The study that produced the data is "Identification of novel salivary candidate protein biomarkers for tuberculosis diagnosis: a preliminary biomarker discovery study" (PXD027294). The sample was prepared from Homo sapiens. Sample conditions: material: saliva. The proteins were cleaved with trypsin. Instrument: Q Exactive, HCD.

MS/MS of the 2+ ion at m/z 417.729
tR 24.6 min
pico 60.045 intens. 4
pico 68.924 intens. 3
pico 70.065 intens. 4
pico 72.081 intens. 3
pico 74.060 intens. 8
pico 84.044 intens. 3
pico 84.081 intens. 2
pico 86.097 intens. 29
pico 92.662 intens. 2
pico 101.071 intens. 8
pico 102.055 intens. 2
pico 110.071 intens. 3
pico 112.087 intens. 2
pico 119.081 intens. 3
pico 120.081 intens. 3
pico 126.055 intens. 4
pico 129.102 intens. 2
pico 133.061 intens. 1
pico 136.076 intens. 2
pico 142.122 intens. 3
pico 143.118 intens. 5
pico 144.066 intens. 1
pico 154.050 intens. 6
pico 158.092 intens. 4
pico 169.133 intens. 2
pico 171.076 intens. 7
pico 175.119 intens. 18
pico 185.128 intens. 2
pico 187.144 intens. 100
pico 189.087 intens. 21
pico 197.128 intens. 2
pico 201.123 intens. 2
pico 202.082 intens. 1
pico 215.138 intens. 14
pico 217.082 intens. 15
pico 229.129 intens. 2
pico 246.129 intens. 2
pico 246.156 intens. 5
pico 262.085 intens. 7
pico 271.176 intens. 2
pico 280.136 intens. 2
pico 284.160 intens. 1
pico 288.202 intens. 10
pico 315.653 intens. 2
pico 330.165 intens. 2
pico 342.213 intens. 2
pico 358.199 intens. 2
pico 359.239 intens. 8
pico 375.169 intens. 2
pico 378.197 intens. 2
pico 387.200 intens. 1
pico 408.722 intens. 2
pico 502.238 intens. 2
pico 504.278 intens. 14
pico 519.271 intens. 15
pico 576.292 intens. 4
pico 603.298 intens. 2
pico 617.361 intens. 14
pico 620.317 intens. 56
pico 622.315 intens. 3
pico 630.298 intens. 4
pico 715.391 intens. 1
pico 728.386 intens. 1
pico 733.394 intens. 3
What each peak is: 175.119 y(1) +R; 246.156 y(2) +A; 359.239 y(3) +L; 519.271 y(4) +C[Carbamidomethyl]; 620.317 y(5) +T; 733.394 y(6) +L; 215.138 b(2) +TL; 158.092 y(1)-NH3; 229.129 y(2)-NH3; 342.213 y(3)-NH3; 502.238 y(4)-NH3; 715.391 y(6)-H2O; 358.199 y(6)-H2O++; 197.128 b(2)-H2O; 74.060 a(1); 187.144 a(2); 408.722 parent-H2O++; 185.128 int LA; 262.085 int TC[Carbamidomethyl]; 375.169 int LTC[Carbamidomethyl]; 86.097 immonium L/I; 112.087 immonium R-NH3
Match: TLTC[Carbamidomethyl]LAR (99%)
Mods: carbamidomethylation on C4 | Theoretical neutral mass: 833.4429 Da | Observed mass: 833.443 Da | Residues whose order the peaks leave open: none